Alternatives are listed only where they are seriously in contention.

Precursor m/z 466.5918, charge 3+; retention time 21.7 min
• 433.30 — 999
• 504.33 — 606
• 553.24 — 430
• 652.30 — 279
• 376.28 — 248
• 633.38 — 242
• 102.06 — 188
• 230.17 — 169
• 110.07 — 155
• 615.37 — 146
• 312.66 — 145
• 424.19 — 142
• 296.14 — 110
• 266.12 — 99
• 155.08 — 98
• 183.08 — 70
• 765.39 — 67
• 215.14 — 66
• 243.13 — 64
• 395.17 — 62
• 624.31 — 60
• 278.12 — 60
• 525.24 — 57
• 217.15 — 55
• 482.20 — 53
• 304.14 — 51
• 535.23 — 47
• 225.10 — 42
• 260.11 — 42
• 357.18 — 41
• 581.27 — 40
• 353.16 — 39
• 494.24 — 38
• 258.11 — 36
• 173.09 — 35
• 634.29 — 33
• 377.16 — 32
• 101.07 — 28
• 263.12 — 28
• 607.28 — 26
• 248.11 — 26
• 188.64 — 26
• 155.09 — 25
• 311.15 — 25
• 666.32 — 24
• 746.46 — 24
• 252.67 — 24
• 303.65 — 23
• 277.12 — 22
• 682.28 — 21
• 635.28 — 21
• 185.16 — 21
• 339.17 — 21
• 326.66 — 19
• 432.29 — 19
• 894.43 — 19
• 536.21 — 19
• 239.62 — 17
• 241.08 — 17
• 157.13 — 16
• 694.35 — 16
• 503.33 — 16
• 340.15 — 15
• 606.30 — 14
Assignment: ASHQEVLEAGK(+229.16) - near certain, 99%
Molecular formula: C57[13C]4H101N16[15N]O20 | Calculated monoisotopic mass: 1396.7513 Da | Explained intensity: 85% | Cleavages seen: 8 of 10 | From protein: Purine nucleoside phosphorylase (Pnp, P85973) | Taxon: Rattus norvegicus | Order not shown by the fragments: A1-H3
Peak annotations: 101.07 [Imm-Q] | 102.06 [Imm-E] | 110.07 [Imm-H] | 188.64 [y(1)^2+] | 215.14 [int LE-CO] | 217.15 [y(2)^2+] | 225.10 [int SH] | 230.17 [intact tag] | 243.13 [int LE] | 252.67 [y(3)^2+] | 258.11 [int QE] | 266.12 [int HQ] | 277.12 [b(5)^2+] | 278.12 [b(3)-H2O] | 296.14 [b(3)] | 326.66 [b(6)^2+] | 339.17 [int QEV-H2O] | 353.16 [int SHQ] | 357.18 [int QEV] | 376.28 [y(1)] | 377.16 [int HQE-H2O] | 395.17 [int HQE] | 424.19 [b(4)] | 433.30 [y(2)] | 482.20 [int SHQE] | 494.24 [int HQEV] | 504.33 [y(3)] | 525.24 [a(5)] | 535.23 [b(5)-H2O] | 536.21 [b(5)-NH3] | 553.24 [b(5)] | 615.37 [y(4)-H2O] | 624.31 [a(6)] | 633.38 [y(4)] | 634.29 [b(6)-H2O] | 635.28 [b(6)-NH3] | 652.30 [b(6)] | 746.46 [y(5)] | 765.39 [b(7)] | 894.43 [b(8)]

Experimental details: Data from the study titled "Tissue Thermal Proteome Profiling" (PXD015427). Derived from Rattus norvegicus. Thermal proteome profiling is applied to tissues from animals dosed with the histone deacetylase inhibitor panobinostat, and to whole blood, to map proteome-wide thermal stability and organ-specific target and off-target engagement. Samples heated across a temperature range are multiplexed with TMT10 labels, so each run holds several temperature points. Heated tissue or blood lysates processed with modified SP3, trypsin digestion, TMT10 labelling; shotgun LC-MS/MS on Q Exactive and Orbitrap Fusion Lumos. The digest was prepared with trypsin. These are HCD spectra.